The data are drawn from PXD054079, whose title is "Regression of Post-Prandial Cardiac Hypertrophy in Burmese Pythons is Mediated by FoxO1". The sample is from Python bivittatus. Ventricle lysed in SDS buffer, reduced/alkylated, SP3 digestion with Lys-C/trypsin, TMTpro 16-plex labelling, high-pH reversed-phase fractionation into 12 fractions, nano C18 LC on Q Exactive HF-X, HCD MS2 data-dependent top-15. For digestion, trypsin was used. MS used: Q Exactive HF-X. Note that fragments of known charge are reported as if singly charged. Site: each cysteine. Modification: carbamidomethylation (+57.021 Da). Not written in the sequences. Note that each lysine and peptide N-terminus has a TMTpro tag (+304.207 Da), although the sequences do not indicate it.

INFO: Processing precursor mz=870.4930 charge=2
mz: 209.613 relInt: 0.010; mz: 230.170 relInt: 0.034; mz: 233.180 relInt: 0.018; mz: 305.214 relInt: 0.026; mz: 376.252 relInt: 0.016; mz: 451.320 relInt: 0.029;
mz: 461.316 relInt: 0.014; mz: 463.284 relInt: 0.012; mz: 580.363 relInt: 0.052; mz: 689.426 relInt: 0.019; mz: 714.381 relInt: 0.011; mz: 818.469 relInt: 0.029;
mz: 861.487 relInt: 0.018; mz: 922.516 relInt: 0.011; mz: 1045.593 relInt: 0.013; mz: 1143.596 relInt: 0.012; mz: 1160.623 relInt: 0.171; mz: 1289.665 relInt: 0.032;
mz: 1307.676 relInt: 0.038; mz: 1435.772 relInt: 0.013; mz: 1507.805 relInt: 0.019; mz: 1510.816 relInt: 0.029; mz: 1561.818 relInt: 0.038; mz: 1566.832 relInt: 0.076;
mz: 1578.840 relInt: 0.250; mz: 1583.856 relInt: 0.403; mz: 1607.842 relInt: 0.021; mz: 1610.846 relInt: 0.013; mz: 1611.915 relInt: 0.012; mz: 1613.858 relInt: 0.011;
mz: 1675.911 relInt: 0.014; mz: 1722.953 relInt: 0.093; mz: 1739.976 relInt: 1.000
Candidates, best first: {"RVEELNDEK": "99%"}
PTMs: only the fixed ones
Error: +0.2 ppm
Explained intensity: 56%
Backbone bonds with an ion: 6 of 8
Species: Python bivittatus
Assignments:
mz: 209.613 relInt: 0.010 ion: n/a; mz: 230.170 relInt: 0.034 ion: n/a; mz: 233.180 relInt: 0.018 ion: n/a; mz: 305.214 relInt: 0.026 ion: cleaved tag; mz: 376.252 relInt: 0.016 ion: n/a; mz: 451.320 relInt: 0.029 ion: y1;
mz: 461.316 relInt: 0.014 ion: b1; mz: 463.284 relInt: 0.012 ion: n/a; mz: 580.363 relInt: 0.052 ion: y2; mz: 689.426 relInt: 0.019 ion: b3; mz: 714.381 relInt: 0.011 ion: n/a; mz: 818.469 relInt: 0.029 ion: b4;
mz: 861.487 relInt: 0.018 ion: parent-H2O(2+); mz: 922.516 relInt: 0.011 ion: y5; mz: 1045.593 relInt: 0.013 ion: b6; mz: 1143.596 relInt: 0.012 ion: b7-NH3; mz: 1160.623 relInt: 0.171 ion: b7; mz: 1289.665 relInt: 0.032 ion: b8;
mz: 1307.676 relInt: 0.038 ion: n/a; mz: 1435.772 relInt: 0.013 ion: n/a; mz: 1507.805 relInt: 0.019 ion: n/a; mz: 1510.816 relInt: 0.029 ion: n/a; mz: 1561.818 relInt: 0.038 ion: n/a; mz: 1566.832 relInt: 0.076 ion: n/a;
mz: 1578.840 relInt: 0.250 ion: n/a; mz: 1583.856 relInt: 0.403 ion: n/a; mz: 1607.842 relInt: 0.021 ion: n/a; mz: 1610.846 relInt: 0.013 ion: n/a; mz: 1611.915 relInt: 0.012 ion: n/a; mz: 1613.858 relInt: 0.011 ion: n/a;
mz: 1675.911 relInt: 0.014 ion: n/a; mz: 1722.953 relInt: 0.093 ion: n/a; mz: 1739.976 relInt: 1.000 ion: parent